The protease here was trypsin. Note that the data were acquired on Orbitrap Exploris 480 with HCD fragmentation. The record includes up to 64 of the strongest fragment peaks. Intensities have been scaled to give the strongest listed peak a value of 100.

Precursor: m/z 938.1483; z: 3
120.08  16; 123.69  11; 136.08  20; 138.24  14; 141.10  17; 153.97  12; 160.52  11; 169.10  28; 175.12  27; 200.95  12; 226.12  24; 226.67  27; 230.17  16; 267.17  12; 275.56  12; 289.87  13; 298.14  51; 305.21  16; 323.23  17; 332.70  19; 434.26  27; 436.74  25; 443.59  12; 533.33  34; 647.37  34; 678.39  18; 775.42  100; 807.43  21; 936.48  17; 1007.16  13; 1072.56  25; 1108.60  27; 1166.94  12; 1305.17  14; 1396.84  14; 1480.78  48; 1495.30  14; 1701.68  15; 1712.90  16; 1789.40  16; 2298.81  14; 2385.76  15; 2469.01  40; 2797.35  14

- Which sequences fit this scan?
  1) (+304.21)-EVNQPAELM(+15.99)PQFSTIEYVIQR [very strong]

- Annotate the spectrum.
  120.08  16 F immonium; 123.69  11 unassigned; 136.08  20 Y immonium; 138.24  14 unassigned; 141.10  17 int(PA-CO); 153.97  12 unassigned; 160.52  11 unassigned; 169.10  28 int(PA); 175.12  27 y1; 200.95  12 unassigned; 226.12  24 int(QP); 226.67  27 unassigned; 230.17  16 unassigned; 267.17  12 unassigned; 275.56  12 unassigned; 289.87  13 unassigned; 298.14  51 int(PAE); 305.21  16 whole tag; 323.23  17 unassigned; 332.70  19 unassigned; 434.26  27 b1; 436.74  25 unassigned; 443.59  12 unassigned; 533.33  34 b2; 647.37  34 b3; 678.39  18 y5; 775.42  100 b4; 807.43  21 y6; 936.48  17 unassigned; 1007.16  13 unassigned; 1072.56  25 b7; 1108.60  27 y9; 1166.94  12 unassigned; 1305.17  14 unassigned; 1396.84  14 unassigned; 1480.78  48 y12; 1495.30  14 unassigned; 1701.68  15 unassigned; 1712.90  16 unassigned; 1789.40  16 unassigned; 2298.81  14 unassigned; 2385.76  15 unassigned; 2469.01  40 unassigned; 2797.35  14 unassigned

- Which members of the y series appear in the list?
  y1, y5, y6, y9 and y12.

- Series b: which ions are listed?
  b1, b2, b3, b4 and b7.

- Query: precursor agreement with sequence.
  Calculated m/z 938.1552 implies an error of -7.4 ppm.